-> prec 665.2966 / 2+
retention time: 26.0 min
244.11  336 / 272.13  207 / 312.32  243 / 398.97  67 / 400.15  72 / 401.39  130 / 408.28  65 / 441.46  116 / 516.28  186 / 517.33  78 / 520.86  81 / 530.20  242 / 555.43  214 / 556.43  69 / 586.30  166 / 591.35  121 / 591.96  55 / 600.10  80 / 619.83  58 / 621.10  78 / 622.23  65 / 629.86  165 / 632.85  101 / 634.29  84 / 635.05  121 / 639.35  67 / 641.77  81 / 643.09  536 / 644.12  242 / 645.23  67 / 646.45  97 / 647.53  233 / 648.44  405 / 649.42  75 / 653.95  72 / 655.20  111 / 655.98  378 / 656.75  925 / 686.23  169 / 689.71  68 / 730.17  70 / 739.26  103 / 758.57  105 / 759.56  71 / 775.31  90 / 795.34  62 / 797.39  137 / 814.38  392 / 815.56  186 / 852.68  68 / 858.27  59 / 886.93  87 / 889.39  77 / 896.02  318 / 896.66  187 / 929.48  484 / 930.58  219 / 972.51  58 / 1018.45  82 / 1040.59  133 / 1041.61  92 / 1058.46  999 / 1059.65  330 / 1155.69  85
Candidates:
1) [Carbamidomethyl]-TLEDQMNEHR (85%)
2) none of these (15%)
Formula: C52H84N18O21S; Monoisotopic mass: 1328.5779 Da; Error: +0.6 ppm; Cleavages seen: 9 of 9; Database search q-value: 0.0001; Protein: Myosin-7 (Myh7, Q91Z83); Protein's organism: Mus musculus
Matched peaks:
244.11  336 a_2 / 272.13  207 b_2 / 312.32  243 y_2 / 398.97  67 none / 400.15  72 none / 401.39  130 b_3 / 408.28  65 none / 441.46  116 y_3 / 516.28  186 b_4 / 517.33  78 b_4 M+1 / 520.86  81 none / 530.20  242 none / 555.43  214 y_4 / 556.43  69 y_4 M+1 / 586.30  166 y_9++ / 591.35  121 none / 591.96  55 none / 600.10  80 none / 619.83  58 none / 621.10  78 none / 622.23  65 none / 629.86  165 none / 632.85  101 none / 634.29  84 none / 635.05  121 none / 639.35  67 none / 641.77  81 none / 643.09  536 none / 644.12  242 none / 645.23  67 none / 646.45  97 none / 647.53  233 none / 648.44  405 none / 649.42  75 none / 653.95  72 none / 655.20  111 none / 655.98  378 none / 656.75  925 p-H2O++ / 686.23  169 y_5 / 689.71  68 none / 730.17  70 none / 739.26  103 none / 758.57  105 none / 759.56  71 none / 775.31  90 b_6 / 795.34  62 none / 797.39  137 y_6-NH3 / 814.38  392 y_6 / 815.56  186 y_6 M+1 / 852.68  68 none / 858.27  59 none / 886.93  87 none / 889.39  77 b_7 / 896.02  318 none / 896.66  187 none / 929.48  484 y_7 / 930.58  219 y_7 M+1 / 972.51  58 none / 1018.45  82 b_8 / 1040.59  133 none / 1041.61  92 none / 1058.46  999 y_8 / 1059.65  330 y_8 M+1 / 1155.69  85 b_9

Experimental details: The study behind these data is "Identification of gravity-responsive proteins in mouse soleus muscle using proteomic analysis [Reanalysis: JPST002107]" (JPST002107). The sample was prepared from Mus musculus. Experimental condition: strain: C57BL/6J; material: soleus muscle; treatment: hypergravity. Peptides were generated by digestion with trypsin. Acquisition was done on LTQ Orbitrap Elite. Fragment masses are of low resolution, good to about 0.5 m/z.